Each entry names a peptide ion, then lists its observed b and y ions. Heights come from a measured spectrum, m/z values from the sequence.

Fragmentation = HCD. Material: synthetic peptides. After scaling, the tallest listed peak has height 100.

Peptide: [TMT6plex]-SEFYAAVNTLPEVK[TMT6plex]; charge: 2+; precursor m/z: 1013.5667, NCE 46
(317.202 : 39) <b1+> / (376.276 : 45) <y1+> /
(446.245 : 100) <b2+> / (475.344 : 25) <y2+> /
(593.313 : 66) <b3+> / (604.387 : 4) <y3+> /
(701.440 : 29) <y4+> / (756.377 : 48) <b4+> /
(814.524 : 2) <y5+> / (827.414 : 41) <b5+> /
(898.451 : 25) <b6+> / (997.519 : 5) <b7+> /
(1111.562 : 3) <b8+>

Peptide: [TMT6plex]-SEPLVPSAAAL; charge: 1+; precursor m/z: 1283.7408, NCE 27
(317.202 : 1) <b1+> / (446.245 : 14) <b2+> /
(529.298 : 10) <y6+> / (656.382 : 15) <b4+> /
(755.450 : 100) <b5+> / (838.503 : 8) <y9+> /
(852.503 : 2) <b6+> / (939.535 : 3) <b7+> /
(1010.572 : 7) <b8+> / (1081.609 : 7) <b9+> /
(1152.646 : 8) <b10+>

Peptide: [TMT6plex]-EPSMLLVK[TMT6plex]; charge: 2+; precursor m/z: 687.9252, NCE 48
(359.213 : 100) <b1+> / (376.276 : 64) <y1+> /
(456.266 : 8) <b2+> / (475.344 : 33) <y2+> /
(543.298 : 28) <b3+> / (588.428 : 17) <y3+> /
(674.338 : 29) <b4+> / (701.512 : 5) <y4+> /
(787.422 : 14) <b5+> / (832.553 : 1) <y5+> /
(900.506 : 4) <b6+> / (919.585 : 1) <y6+> /
(1016.638 : 3) <y7+>

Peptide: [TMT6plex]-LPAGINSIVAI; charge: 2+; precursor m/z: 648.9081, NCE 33
(132.102 : 10) <y1+> / (203.139 : 21) <y2+> /
(302.207 : 8) <y3+> / (343.254 : 15) <b1+> /
(511.344 : 13) <b3+> / (568.366 : 46) <b4+> /
(681.450 : 77) <b5+> / (795.493 : 21) <b6+> /
(882.525 : 100) <b7+> / (995.609 : 50) <b8+> /
(1094.677 : 15) <b9+> / (1165.714 : 4) <b10+>

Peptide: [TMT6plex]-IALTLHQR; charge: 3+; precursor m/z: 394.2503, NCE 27
(175.119 : 13) <y1+> / (220.622 : 57) <y3++> /
(277.164 : 16) <y4++> / (303.178 : 36) <y2+> /
(327.688 : 12) <y5++> / (343.254 : 11) <b1+> /
(384.230 : 1) <y6++> / (414.291 : 57) <b2+> /
(419.748 : 3) <y7++> / (439.787 : 3) <b6++> /
(440.236 : 100) <y3+> / (503.816 : 3) <b7++> /
(527.375 : 55) <b3+> / (553.320 : 37) <y4+> /
(628.423 : 53) <b4+> / (654.368 : 20) <y5+> /
(741.507 : 14) <b5+> / (767.452 : 2) <y6+> /
(838.489 : 3) <y7+>

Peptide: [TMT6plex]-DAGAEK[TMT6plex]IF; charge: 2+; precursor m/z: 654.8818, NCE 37
(166.086 : 7) <y1+> / (345.197 : 66) <b1+> /
(416.234 : 23) <b2+> / (473.256 : 19) <b3+> /
(515.800 : 100) <b6++> / (544.293 : 31) <b4+> /
(572.342 : 54) <b7++> / (636.428 : 40) <y3+> /
(673.335 : 65) <b5+> / (765.471 : 16) <y4+> /
(836.508 : 11) <y5+> / (893.529 : 30) <y6+> /
(964.567 : 53) <y7+> / (1030.593 : 2) <b6+>

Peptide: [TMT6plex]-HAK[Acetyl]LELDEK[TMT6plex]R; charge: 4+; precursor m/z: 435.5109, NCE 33
(175.119 : 12) <y1+> / (184.118 : 17) <b1++> /
(219.637 : 2) <b2++> / (266.692 : 49) <y2++> /
(304.690 : 68) <b3++> / (331.213 : 62) <y3++> /
(361.232 : 14) <b4++> / (367.229 : 53) <b1+> /
(388.727 : 12) <y4++> / (425.753 : 16) <b5++> /
(434.592 : 4) <y8+++> / (438.266 : 23) <b2+> /
(445.269 : 45) <y5++> / (458.271 : 2) <y9+++> /
(482.295 : 1) <b6++> / (509.790 : 75) <y6++> /
(539.808 : 4) <b7++> / (566.332 : 100) <y7++> /
(608.372 : 18) <b3+> / (651.385 : 16) <y8++> /
(686.904 : 6) <y9++> / (721.456 : 3) <b4+> /
(850.498 : 2) <b5+>

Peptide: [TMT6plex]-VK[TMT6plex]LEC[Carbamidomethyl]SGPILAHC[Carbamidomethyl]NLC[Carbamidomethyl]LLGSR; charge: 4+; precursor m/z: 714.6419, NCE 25
(175.119 : 8) <y1+> / (319.172 : 13) <y3+> /
(400.294 : 7) <b3++> / (432.257 : 9) <y4+> /
(464.815 : 12) <b4++> / (545.341 : 15) <y5+> /
(546.768 : 12) <y9++> / (588.347 : 6) <b6++> /
(588.680 : 58) <b12+++> / (615.298 : 62) <y10++> /
(616.857 : 27) <b7++> / (642.023 : 49) <b13+++> /
(650.816 : 12) <y11++> / (680.037 : 36) <b14+++> /
(705.371 : 50) <y6+> / (717.732 : 33) <b15+++> /
(721.926 : 51) <b9++> / (771.076 : 16) <b16+++> /
(778.468 : 52) <b10++> / (813.986 : 100) <b11++> /
(818.455 : 17) <y7+> / (846.465 : 13) <b18+++> /
(865.472 : 5) <b19+++> / (882.516 : 15) <b12++> /
(894.483 : 6) <b20+++> / (932.498 : 38) <y8+> /
(964.469 : 10) <y17++> / (1092.529 : 63) <y9+> /
(1229.588 : 17) <y10+>